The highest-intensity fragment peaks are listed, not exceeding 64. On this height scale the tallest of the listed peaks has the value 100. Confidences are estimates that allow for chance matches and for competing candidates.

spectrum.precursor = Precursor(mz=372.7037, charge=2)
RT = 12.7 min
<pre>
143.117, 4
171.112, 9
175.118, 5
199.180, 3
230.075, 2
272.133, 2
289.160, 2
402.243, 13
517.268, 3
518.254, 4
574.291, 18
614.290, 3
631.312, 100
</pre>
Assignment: IGGDLNR [99%]
Modifications: none
Formula: C30H53N11O11
Calculated monoisotopic mass: 743.3926 Da
Explained intensity: 96%
Measured neutral mass: 743.393 Da
Fragment annotation: y6 at 631.31, y5 at 574.29, y3 at 402.24, b2 at 171.11, y1 at 175.12, a2 at 143.12, y6-NH3 at 614.29, y4 at 517.27, y2-NH3 at 272.13, y2 at 289.16, internal GGD at 230.08

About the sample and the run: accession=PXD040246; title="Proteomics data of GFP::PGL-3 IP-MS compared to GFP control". In terms of species, the sample is from Caenorhabditis elegans. Immunoprecipitation-mass spectrometry was used to identify protein components of PGL granules in heat-stressed Caenorhabditis elegans embryos. GFP::PGL-3 was pulled down with GFP-Trap beads from extracts of embryos grown at 26 °C and compared with a GFP-only control pull-down. Conditions of this sample: material: embryos; treatment: heat stress (26 °C); extract: GFP-Trap immunoprecipitation. The peptides result from digestion with trypsin. Fragmentation: HCD; instrument: Orbitrap Exploris 480.